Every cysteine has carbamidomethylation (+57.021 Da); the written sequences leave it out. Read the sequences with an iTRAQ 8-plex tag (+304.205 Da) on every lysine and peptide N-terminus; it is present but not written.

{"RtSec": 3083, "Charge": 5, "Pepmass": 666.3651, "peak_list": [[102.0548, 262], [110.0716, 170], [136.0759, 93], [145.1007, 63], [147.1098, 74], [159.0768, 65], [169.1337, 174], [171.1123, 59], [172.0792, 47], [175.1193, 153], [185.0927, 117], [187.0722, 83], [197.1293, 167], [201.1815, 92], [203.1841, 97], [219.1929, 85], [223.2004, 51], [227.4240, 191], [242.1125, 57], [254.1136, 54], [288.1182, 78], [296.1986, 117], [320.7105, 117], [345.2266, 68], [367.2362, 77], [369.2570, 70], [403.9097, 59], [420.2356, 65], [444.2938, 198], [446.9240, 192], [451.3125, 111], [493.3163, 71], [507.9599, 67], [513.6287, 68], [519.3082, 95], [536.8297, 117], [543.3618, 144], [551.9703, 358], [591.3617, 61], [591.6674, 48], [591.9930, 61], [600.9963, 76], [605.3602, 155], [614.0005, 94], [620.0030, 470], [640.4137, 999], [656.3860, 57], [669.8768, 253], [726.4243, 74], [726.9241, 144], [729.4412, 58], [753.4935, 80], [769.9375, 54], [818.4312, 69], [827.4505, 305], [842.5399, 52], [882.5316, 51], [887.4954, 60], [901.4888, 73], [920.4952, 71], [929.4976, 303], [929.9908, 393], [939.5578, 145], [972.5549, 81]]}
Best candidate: KTFSHELSDFGLESTTGEIPVVAVR 99%
Monoisotopic mass: 3326.7972 Da | Intensity explained: 72% | Bond coverage: 18 of 24 | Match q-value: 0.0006 | Neutral mass: 3326.789 Da
Identified fragments: immonium E at 102.0548, immonium H at 110.0716, int. TG at 159.0768, int. PV-CO at 169.1337, int. GL at 171.1123, y1 at 175.1193, int. GE at 187.0722, int. PV at 197.1293, int. TGE at 288.1182, y6(2+) at 320.7105, y3 at 345.2266, b1(2+) at 369.2570, b5(3+) at 403.9097, y4 at 444.2938, b6(3+) at 446.9240, b3(2+) at 493.3163, b8(3+) at 513.6287, b4(2+) at 536.8297, y5 at 543.3618, b9(3+) at 551.9703, b10(3+) at 600.9963, b5(2+) at 605.3602, b11(3+) at 620.0030, y6 at 640.4137, b6(2+) at 669.8768, b7(2+) at 726.4243, y7 at 753.4935, b8(2+) at 769.9375, b9(2+) at 827.4505, y8 at 882.5316, b11-H2O(2+) at 920.4952, b11(2+) at 929.4976, y18-H2O(2+) at 929.9908, y9 at 939.5578

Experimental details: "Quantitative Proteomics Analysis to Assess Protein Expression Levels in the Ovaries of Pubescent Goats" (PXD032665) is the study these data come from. The sample originates from Capra hircus. Sample details: strain: Anhui white goat; material: ovary; itraq mix: prepubertal and pubertal ovaries. Enzyme: trypsin. These spectra were measured on Q Exactive HF.